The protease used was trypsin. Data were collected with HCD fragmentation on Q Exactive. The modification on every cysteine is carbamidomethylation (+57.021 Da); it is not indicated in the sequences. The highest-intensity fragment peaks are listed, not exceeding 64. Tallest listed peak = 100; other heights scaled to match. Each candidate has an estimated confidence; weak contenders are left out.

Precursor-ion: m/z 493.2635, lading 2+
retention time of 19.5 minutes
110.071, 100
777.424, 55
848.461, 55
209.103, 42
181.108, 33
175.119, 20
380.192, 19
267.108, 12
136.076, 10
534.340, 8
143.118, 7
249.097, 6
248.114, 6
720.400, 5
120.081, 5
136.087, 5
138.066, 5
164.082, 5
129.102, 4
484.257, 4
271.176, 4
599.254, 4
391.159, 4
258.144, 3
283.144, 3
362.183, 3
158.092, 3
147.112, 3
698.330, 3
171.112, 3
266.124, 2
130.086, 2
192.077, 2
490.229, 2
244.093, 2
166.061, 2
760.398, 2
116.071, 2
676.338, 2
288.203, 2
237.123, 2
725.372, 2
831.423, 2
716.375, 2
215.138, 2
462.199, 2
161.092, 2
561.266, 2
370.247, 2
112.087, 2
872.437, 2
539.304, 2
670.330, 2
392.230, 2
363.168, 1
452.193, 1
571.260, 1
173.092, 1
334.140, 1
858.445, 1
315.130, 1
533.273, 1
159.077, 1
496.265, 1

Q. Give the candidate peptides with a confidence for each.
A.
  HAGGEFVLR (secure)

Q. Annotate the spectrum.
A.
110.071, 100 imm H
777.424, 55 y7
848.461, 55 y8
209.103, 42 b2
181.108, 33 a2
175.119, 20 y1
380.192, 19 unknown
267.108, 12 unknown
136.076, 10 unknown
534.340, 8 y4
143.118, 7 unknown
249.097, 6 unknown
248.114, 6 b3-H2O
720.400, 5 y6
120.081, 5 imm F
136.087, 5 unknown
138.066, 5 unknown
164.082, 5 unknown
129.102, 4 unknown
484.257, 4 precursor-H2O++
271.176, 4 y2-NH3
599.254, 4 b6
391.159, 4 int(GGEF)
258.144, 3 unknown
283.144, 3 unknown
362.183, 3 unknown
158.092, 3 y1-NH3
147.112, 3 unknown
698.330, 3 b7
171.112, 3 unknown
266.124, 2 b3
130.086, 2 unknown
192.077, 2 unknown
490.229, 2 unknown
244.093, 2 int(GGE)
166.061, 2 unknown
760.398, 2 y7-NH3
116.071, 2 unknown
676.338, 2 unknown
288.203, 2 y2
237.123, 2 unknown
725.372, 2 unknown
831.423, 2 unknown
716.375, 2 unknown
215.138, 2 unknown
462.199, 2 unknown
161.092, 2 unknown
561.266, 2 unknown
370.247, 2 y3-NH3
112.087, 2 imm R-NH3
872.437, 2 unknown
539.304, 2 unknown
670.330, 2 a7
392.230, 2 unknown
363.168, 1 unknown
452.193, 1 b5
571.260, 1 a6
173.092, 1 unknown
334.140, 1 int(GEF)
858.445, 1 unknown
315.130, 1 int(AGGE)
533.273, 1 unknown
159.077, 1 unknown
496.265, 1 unknown